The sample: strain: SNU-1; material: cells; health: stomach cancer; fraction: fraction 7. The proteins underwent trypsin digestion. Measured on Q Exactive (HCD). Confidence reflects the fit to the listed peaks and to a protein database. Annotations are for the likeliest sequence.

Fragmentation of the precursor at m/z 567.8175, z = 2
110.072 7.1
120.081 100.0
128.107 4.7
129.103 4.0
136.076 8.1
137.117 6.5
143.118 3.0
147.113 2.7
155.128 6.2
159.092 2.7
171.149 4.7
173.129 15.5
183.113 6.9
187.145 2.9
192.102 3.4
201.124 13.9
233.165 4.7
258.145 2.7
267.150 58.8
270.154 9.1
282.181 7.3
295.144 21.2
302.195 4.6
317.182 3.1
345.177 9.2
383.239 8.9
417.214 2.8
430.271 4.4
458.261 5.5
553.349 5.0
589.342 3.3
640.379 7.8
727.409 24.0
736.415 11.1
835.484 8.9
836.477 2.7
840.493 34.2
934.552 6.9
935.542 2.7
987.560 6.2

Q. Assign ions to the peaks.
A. 155.13: y1, 270.15: y2, 383.24: y3, 553.35: y5, 640.38: y6, 727.41: y7, 840.49: y8, 987.56: y9, 295.14: b2, 137.12: y1-H2O, 267.15: a2, 173.13: internal LS-CO, 183.11: internal LS-H2O, 201.12: internal LS, 258.15: internal SGL, 345.18: internal LSSG, 120.08: imm. F

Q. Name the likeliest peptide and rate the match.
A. FFLSSGLIDK[Label:13C(6)15N(2)] 99%

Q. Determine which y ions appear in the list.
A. y1, y2, y3, y5, y6, y7, y8 and y9.

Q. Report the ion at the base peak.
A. That peak, m/z 120.081, is imm. F: the immonium ion of phenylalanine.